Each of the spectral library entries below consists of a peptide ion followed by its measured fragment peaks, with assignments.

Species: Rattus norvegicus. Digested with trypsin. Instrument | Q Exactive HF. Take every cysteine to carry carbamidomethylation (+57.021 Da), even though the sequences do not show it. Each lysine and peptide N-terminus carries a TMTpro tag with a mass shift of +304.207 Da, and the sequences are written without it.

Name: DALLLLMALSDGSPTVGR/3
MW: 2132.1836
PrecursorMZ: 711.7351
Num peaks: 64
110.0712 5
120.0807 20
136.0757 11
157.1334 2
159.0916 3
175.1189 5 y1+
201.1232 2 int(LS)
203.0849 2 int(MA)
212.1031 2
217.1332 6
227.1753 2 int(LL)
230.1704 3
232.1404 5 y2+
233.1802 2
245.1290 6
305.2145 5 whole tag
323.2252 3
348.2565 12
366.2665 2
404.2829 2
418.2983 5
420.2410 2 b1+
451.3198 18
491.2790 6 b2+
512.2828 3 y5-NH3+
529.3093 14 y5+
531.3820 5
538.3546 3
564.4041 3
579.3807 2
604.3624 23 b3+
616.3410 5 y6+
651.4366 3
661.3835 3
673.3625 36 y7+
689.4528 2 a4+
717.4467 89 b4+
752.3909 6
772.4888 2
774.4691 4
788.3897 18 y8+
802.5376 2 a5+
823.4269 18
830.5302 100 b5+
857.4102 4 y9-H2O+
875.4211 44 y9+
880.5270 2
905.5056 5
936.5124 5
943.6143 38 b6+
970.4926 3 y10-H2O+
988.5054 21 y10+
1041.5306 2 y11-H2O+
1059.5428 18 y11+
1065.5527 10
1074.6541 2 b7+
1145.6891 2 b8+
1190.5833 11 y12+
1303.6680 3 y13+
1410.7441 2
1693.7566 2
1765.0236 6
2086.8933 4
2134.0178 9
Confidence: 0.99

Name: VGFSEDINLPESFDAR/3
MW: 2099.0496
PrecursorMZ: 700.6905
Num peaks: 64
110.0712 2
120.0807 9 imm(F)
158.0922 2 y1-NH3+
159.0916 2
175.1189 6 y1+
183.1127 2
186.0872 2
199.0712 3 int(SE-H2O)
199.1076 4 int(PE-CO)
200.1393 3 int(IN-CO)
201.1233 5 int(DI-CO)
217.0818 4 int(SE)
227.0663 2 int(ED-H2O)
227.1026 4 int(PE)
228.1342 4 int(IN)
229.1183 2 int(DI)
230.1702 2
245.0767 3 int(ED)
246.1560 29 y2+
299.1712 3
305.2144 3 whole tag
314.0985 2 int(SED-H2O)
314.1346 3 int(PES)
323.2246 2
332.1087 8 int(SED)
344.1559 2 y3-NH3+
361.1830 2 y3+
376.2878 3 a1+
404.2827 12 b1+
451.3197 5
461.3041 10 b2+
508.2514 2 y4+
564.4041 2
576.2294 3 int(PESFD)
580.3781 5 a3+
595.2833 15 y5+
608.3725 27 b3+
677.3937 9 b4-H2O+
695.4045 16 b4+
706.3148 2 y6-H2O+
724.3260 11 y6+
778.4984 2
796.4530 2 a5+
803.3676 3 y7-H2O+
804.3525 4 y7-NH3+
806.4360 5 b5-H2O+
821.3783 100 y7+
824.4467 9 b5+
921.4634 6 b6-H2O+
934.4625 10 y8+
938.4715 2
939.4737 79 b6+
1031.4796 5 y9-NH3+
1031.6742 2
1048.5054 19 y9+
1052.5579 8 b7+
1059.4750 2
1138.6053 2 a8+
1166.6011 14 b8+
1279.6847 5 b9+
1302.8278 3
1445.8866 3
1498.9512 3
1656.0212 4
Confidence: 0.99

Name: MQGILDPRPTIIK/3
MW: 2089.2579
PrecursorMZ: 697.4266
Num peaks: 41
185.1031 2
230.1700 3
233.1801 1
237.1345 2
254.1611 7 int(PR)
305.2143 2 whole tag
408.2599 1 a1+
436.2547 6 b1+
451.3196 4 y1+
564.3137 3 b2+
564.4042 2 y2+
621.3344 4 b3+
677.4878 1 y3+
678.4299 2 int(PRPTII)
706.4240 2 a4+
734.4187 6 b4+
847.5024 3 b5+
875.5880 12 y5+
896.5684 2
899.5786 3
945.5031 1 b6-NH3+
951.5814 2
956.6029 2
962.5294 45 b6+
967.6080 6
968.0762 3
968.6061 23
971.6173 7
972.6191 10
973.6230 27
1000.6153 4
1014.6633 1 y6-NH3+
1084.7150 2
1111.7175 2 y7-NH3+
1128.7415 100 y7+
1393.7642 2
1393.8615 2
1768.9930 2
1779.0258 3
1930.1301 5
2090.2632 2 precursor+
Confidence: 0.99

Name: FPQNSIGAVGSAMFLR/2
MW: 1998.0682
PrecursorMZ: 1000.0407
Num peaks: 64
110.0712 2
120.0807 4 imm(F)
138.0549 3
159.0916 2
175.1188 8 y1+
204.0866 2
226.1186 3 int(PQ)
230.1701 6
233.1802 3
248.1936 2
305.2144 14 whole tag
323.2250 4
340.1615 3 int(PQN)
418.2982 2
424.2878 27 a1+
427.1937 2 int(PQNS)
451.3196 3
452.2827 56 b1+
637.3481 2 y5+
677.3955 4 b3+
680.3929 2
681.3972 4
767.4036 2
781.3965 6 y7+
782.4521 5
791.4360 4 b4+
825.4869 2
835.4706 2
852.4784 3
853.4814 10
878.4692 4 b5+
880.4708 5 y8+
951.5084 4 y9+
972.5574 4
973.5392 2 b6-H2O+
991.5443 4 b6+
992.0304 5
1008.5292 21 y10+
1048.5745 5 b7+
1105.5842 3
1119.6124 2 b8+
1121.6133 12 y11+
1192.6390 2
1208.6454 12 y12+
1218.6829 3 b9+
1305.6643 3 y13-NH3+
1322.6886 12 y13+
1413.7900 2
1433.7217 3 y14-NH3+
1450.7465 5 y14+
1529.7850 4 y15-H2O+
1531.7780 5
1547.7998 100 y15+
1694.8684 5
1757.9379 2
1767.9067 4
1770.9156 4
1821.9188 9
1825.9333 8
1838.9396 44
1842.9530 69
1869.9467 2
1871.9487 3
1999.0751 71 precursor+
Confidence: 0.99

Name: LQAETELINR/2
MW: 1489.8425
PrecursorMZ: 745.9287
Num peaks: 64
110.0712 5
112.0868 1 imm(R-NH3)
120.0807 1
136.0755 2
158.0923 1 y1-NH3+
175.1188 9 y1+
230.1701 5
233.1801 2
272.1352 3 y2-NH3+
289.1617 2 y2+
305.2143 6 whole tag
323.2249 6
385.2191 1 y3-NH3+
388.2877 2
390.3034 4 a1+
402.2459 1 y3+
418.2983 8 b1+
451.3197 3
461.3040 3
499.2993 1
515.3298 7 y4+
546.3572 5 b2+
588.3774 2
617.3943 3 b3+
636.3161 6
644.3719 1 y5+
696.3301 1
736.9235 2 precursor-H2O++
749.4011 1
829.4739 3 b5-H2O+
847.4846 3 b5+
874.4623 3 y7+
882.4088 1
928.4701 1 y8-NH3+
945.5004 6 y8+
948.5317 1 a6+
958.5173 3 b6-H2O+
976.5275 9 b6+
1038.0703 1
1041.5648 1
1055.5488 2 y9-H2O+
1056.5325 2 y9-NH3+
1061.6134 1 a7+
1073.5590 10 y9+
1089.6119 6 b7+
1186.6421 4
1202.6951 2 b8+
1243.6624 1
1258.6770 3
1261.6873 5
1273.6874 1
1289.7010 3
1312.6881 6
1316.7023 15
1329.7119 62
1334.7274 87
1358.7089 1
1361.7219 8
1446.8242 1
1473.8228 3
1490.8495 100 precursor+
1980.0878 2
1999.1058 1
2079.1335 3
Confidence: 0.99

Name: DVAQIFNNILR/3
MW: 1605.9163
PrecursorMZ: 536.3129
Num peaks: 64
120.0807 38 imm(F)
158.0923 3 y1-NH3+
169.0970 1
175.1188 19 y1+
196.1443 2
197.1283 5
200.1028 3 int(AQ)
200.1393 2 int(NI-CO)
212.0665 1
214.1548 2
228.1341 1 int(NI)
229.0930 6 int(NN)
230.1701 1
233.1647 3 int(IF-CO)
261.1592 1 int(IF)
262.1185 8 int(FN)
270.1446 1
271.1763 5 y2-NH3+
288.2029 9 y2+
297.1583 1
342.1771 4 int(NNI)
348.2565 1
359.1346 2
376.1612 7 int(FNN)
384.2609 1 y3-NH3+
401.2869 5 y3+
420.2410 48 b1+
427.1970 2
444.2242 2
461.2501 3
481.2751 2
489.2465 4 int(IFNN)
491.2915 2
491.3151 8 a2+
498.3034 4 y4-NH3+
515.3296 13 y4+
518.3021 2
519.3094 85 b2+
562.3517 6 a3+
589.3408 1
590.3464 80 b3+
595.3187 2
602.3281 1
604.3765 4
607.3732 10
612.3457 8 y5-NH3+
629.3724 47 y5+
640.3410 4
690.4102 13 a4+
718.4050 83 b4+
742.3870 2
759.4136 10 y6-NH3+
776.4406 100 y6+
786.4691 3
787.4085 4
803.4910 2 a5+
814.4621 3 b5-NH3+
831.4883 9 b5+
872.4988 3 y7-NH3+
889.5244 39 y7+
983.5297 2
999.5742 3
1000.5574 10 y8-NH3+
1017.5835 10 y8+
Confidence: 0.99